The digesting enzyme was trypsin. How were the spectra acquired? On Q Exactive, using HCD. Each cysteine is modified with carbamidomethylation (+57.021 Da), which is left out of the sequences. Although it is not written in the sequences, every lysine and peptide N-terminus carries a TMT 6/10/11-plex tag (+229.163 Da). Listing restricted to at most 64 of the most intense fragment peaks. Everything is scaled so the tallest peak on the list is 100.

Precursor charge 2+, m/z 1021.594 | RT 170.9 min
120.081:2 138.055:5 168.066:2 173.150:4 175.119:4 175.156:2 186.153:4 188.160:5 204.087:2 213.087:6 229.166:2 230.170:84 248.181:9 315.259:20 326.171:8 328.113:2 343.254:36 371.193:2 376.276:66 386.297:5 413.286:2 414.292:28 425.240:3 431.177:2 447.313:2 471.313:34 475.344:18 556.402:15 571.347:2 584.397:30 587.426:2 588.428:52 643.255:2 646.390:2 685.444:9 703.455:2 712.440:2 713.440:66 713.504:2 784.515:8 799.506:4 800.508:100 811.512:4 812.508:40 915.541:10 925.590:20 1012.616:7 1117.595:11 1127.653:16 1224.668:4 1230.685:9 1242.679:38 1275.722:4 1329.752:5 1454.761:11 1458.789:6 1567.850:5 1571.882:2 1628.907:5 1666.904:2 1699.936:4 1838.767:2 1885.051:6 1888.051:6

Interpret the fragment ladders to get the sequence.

Precursor: m/z 1021.594; charge: 2+; neutral mass: 2041.173 Da.

y fragments, read from the C-terminus, starting with one water and one proton (19.018):
y1 376.276: +357.258 = K(+229.16)
y2 475.344: +99.068 = V
y3 588.428: +113.084 = L/I
y4 703.455: +115.027 = D
y5 800.508: +97.053 = P
y6 915.541: +115.033 = D
y8 1117.595: +202.054 = a gap that could be D + S
y9 1230.685: +113.090 = L/I
y10 1329.752: +99.067 = V
y11 1458.789: +129.037 = E
y12 1571.882: +113.093 = L/I
y13 1628.907: +57.025 = G
y14 1699.936: +71.029 = A
From the last y ion up to MH+: 342.24 = L/I with the terminal +229.16

b ions, from the N-terminus, starting at a proton (1.007):
b1 343.254: +342.247 = L/I with the terminal +229.16
b2 414.292: +71.038 = A
b3 471.313: +57.021 = G
b4 584.397: +113.084 = L/I
b5 713.440: +129.043 = E
b6 812.508: +99.068 = V
b7 925.590: +113.082 = L/I
b8 1012.616: +87.026 = S
b9 1127.653: +115.037 = D
b10 1242.679: +115.026 = D
b12 1454.761: +212.082 = a gap that could be D + P
b13 1567.850: +113.089 = L/I
b14 1666.904: +99.054 = V
MH+ minus water minus the last b ion: 357.27 = K(+229.16)

The assignment is LAGLEVLSDDPDLVK, and calculation gives its mass as 2041.171 Da. The steps do not tell L from I, so the letters chosen there are not shown by the ladders.

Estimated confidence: confident, 99%
Explained peaks: 800.508 y5, 230.170 cleaved tag, 713.440 b5, 376.276 y1, 588.428 y3, 812.508 b6, 1242.679 b10, 343.254 b1, 471.313 b3, 584.397 b4, 414.292 b2, 925.590 b7, 315.259 a1, 475.344 y2, 1127.653 b9, 556.402 a4, 1454.761 b12, 1117.595 y8, 915.541 y6, 685.444 y4-H2O, 1230.685 y9, 326.171 PDL internal, 784.515 a6, 1012.616 b8, 1458.789 y11, 213.087 DP internal, 386.297 a2, 1567.850 b13, 1329.752 y10, 1628.907 y13, 1224.668 b10-H2O, 1699.936 y14, 425.240 PDLV internal, 328.113 DDP internal, 371.193 AGLE internal, 1571.882 y12, 703.455 y4, 431.177 LSDD internal, 1666.904 b14